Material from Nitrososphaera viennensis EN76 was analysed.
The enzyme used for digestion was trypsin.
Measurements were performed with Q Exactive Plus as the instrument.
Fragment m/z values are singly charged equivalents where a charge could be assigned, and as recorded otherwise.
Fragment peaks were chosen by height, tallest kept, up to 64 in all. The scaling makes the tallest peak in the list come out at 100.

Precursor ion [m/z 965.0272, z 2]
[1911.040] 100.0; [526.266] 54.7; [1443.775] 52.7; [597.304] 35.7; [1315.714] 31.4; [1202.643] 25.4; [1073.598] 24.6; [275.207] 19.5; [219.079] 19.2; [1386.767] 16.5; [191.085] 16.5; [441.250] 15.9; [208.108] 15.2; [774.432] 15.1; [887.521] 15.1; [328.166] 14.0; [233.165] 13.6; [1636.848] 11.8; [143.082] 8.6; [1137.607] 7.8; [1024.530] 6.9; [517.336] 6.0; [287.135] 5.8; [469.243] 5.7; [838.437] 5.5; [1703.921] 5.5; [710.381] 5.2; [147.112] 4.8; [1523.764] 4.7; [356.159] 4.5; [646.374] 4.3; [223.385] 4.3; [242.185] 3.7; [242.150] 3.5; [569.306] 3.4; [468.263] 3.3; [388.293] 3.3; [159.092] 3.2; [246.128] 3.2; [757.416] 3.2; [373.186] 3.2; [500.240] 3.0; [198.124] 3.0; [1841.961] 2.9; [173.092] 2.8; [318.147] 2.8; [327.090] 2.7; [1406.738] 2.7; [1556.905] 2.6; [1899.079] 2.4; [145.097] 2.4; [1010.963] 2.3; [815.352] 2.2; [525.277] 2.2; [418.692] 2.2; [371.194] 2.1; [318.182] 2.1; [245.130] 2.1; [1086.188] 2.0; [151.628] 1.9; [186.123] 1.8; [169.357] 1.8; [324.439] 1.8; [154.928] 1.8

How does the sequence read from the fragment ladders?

In neutral form, the 2+ precursor at m/z 965.0272 has a mass of 1928.040 Da.

For the y series, read from the C-terminus and start from water plus a proton (19.018):
y1 147.112: +128.094 = K
y2 275.207: +128.095 = K
y3 388.293: +113.086 = L/I
y4 517.336: +129.043 = E
y5 646.374: +129.038 = E
y6 774.432: +128.058 = Q
y7 887.521: +113.089 = L/I
y8 1073.598: +186.077 = W
y9 1202.643: +129.045 = E
y10 1315.714: +113.071 = L/I
y11 1386.767: +71.053 = A
y12 1443.775: +57.008 = G
y14 1703.921: +260.146 = tentatively F + L/I, order unknown
MH+ - last y ion: 225.13 = tentatively P + Q, order unknown

Reading, N- to C-terminus: <225.13><260.146>GALEWLQEELKK (unresolved stretches are given as masses). Read L as L or I.

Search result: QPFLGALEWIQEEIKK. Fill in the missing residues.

225.13 Da is QP, whose residues add up to 225.111.
260.146 Da is FL, whose residues add up to 260.152.
Total: 1928.041 Da calculated, 1928.040 Da from the precursor.

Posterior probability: 99%
Identified fragments: b5-NH3 at 526.266; y12 at 1443.775; b6-NH3 at 597.304; y10 at 1315.714; y9 at 1202.643; y8 at 1073.598; y2 at 275.207; y11 at 1386.767; b2-H2O at 208.108; y6 at 774.432; y7 at 887.521; b14-H2O at 1636.848; b10-H2O at 1137.607; b9-H2O at 1024.530; y4 at 517.336; b4-NH3 at 469.243; b8-H2O at 838.437; y14 at 1703.921; b7-NH3 at 710.381; y1 at 147.112; b13-H2O at 1523.764; b3-NH3 at 356.159; y5 at 646.374; int. IK at 242.185; int. IQ at 242.150; b4-H2O at 468.263; y3 at 388.293; W immonium at 159.092; y6-NH3 at 757.416; b3 at 373.186; a2 at 198.124; b5-H2O at 525.277; int. IQE at 371.194; int. FLG at 318.182; int. PF at 245.130